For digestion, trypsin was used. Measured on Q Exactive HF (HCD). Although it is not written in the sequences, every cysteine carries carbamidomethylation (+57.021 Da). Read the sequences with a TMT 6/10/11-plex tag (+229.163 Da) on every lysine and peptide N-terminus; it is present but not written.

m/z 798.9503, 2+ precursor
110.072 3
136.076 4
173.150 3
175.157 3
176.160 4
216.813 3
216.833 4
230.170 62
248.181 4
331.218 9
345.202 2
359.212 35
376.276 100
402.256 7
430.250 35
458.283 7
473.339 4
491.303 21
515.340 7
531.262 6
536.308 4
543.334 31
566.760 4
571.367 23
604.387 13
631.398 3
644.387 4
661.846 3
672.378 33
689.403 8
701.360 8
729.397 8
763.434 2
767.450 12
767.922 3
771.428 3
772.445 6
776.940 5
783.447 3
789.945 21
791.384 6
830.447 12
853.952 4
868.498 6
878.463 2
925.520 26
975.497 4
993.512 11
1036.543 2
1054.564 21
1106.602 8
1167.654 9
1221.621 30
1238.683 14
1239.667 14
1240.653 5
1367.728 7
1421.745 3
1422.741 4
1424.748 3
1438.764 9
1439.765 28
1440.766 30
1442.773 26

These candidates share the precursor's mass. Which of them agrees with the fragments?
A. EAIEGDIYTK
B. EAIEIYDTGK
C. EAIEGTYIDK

Option C: EAIEGTYIDK.

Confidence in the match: 0.99
Assignments: 376.276 y1+, 230.170 tag ion, 430.250 b2+, 359.212 b1+, 672.378 b4+, 543.334 b3+, 1221.621 b9+, 925.520 y6+, 1054.564 y7+, 789.945 precursor-H2O++, 491.303 y2+, 1238.683 y9+, 604.387 y3+, 830.447 b6+, 767.450 y4+, 993.512 b7+, 331.218 a1+, 1167.654 y8+, 729.397 b5+, 1106.602 b8+, 515.340 a3+, 402.256 a2+, 868.498 y5+, 136.076 imm. Y, 975.497 b7-H2O+, 1036.543 y7-H2O+